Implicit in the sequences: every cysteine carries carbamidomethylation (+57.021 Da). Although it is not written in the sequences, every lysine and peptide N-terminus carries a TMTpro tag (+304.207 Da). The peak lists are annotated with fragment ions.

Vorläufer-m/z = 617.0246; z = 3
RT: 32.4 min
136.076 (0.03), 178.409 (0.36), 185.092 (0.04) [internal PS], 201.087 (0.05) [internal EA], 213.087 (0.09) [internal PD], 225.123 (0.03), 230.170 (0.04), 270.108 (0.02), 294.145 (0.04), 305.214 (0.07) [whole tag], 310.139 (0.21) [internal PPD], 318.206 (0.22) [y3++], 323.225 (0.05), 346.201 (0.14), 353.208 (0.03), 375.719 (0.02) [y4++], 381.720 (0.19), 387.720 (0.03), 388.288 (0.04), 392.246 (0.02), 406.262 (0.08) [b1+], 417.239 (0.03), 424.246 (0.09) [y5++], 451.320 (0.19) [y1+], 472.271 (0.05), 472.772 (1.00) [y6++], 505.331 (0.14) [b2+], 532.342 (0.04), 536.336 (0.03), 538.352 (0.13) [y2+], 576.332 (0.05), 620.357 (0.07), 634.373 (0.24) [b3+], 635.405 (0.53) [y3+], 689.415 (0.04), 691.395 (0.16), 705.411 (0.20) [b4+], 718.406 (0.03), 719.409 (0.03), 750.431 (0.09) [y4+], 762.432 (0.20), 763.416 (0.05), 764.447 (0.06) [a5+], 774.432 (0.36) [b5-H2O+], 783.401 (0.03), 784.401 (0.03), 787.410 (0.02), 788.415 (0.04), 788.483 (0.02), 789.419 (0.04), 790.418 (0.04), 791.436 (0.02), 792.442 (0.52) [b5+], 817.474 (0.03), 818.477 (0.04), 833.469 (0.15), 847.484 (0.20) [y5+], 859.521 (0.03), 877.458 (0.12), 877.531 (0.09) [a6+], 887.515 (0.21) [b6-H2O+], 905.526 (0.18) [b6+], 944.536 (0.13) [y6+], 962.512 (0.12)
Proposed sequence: TVEASLPPDPSK
Confidence: secure
Mods: only the fixed ones; Mass error: +1.6 ppm; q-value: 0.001; Protein: Filamin-B (FLNB, O75369); Location: 1031-1042; Termini: one end was not made by the enzyme; Order not shown by the fragments: none

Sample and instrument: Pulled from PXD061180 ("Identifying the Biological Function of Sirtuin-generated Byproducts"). Species of origin: Homo sapiens. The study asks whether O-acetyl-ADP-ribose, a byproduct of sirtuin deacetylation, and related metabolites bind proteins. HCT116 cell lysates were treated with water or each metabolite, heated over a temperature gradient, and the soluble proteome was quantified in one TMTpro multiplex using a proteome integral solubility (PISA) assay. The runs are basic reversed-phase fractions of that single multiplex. The protease here was trypsin. Fragmentation by HCD; spectra measured on Orbitrap Fusion Lumos.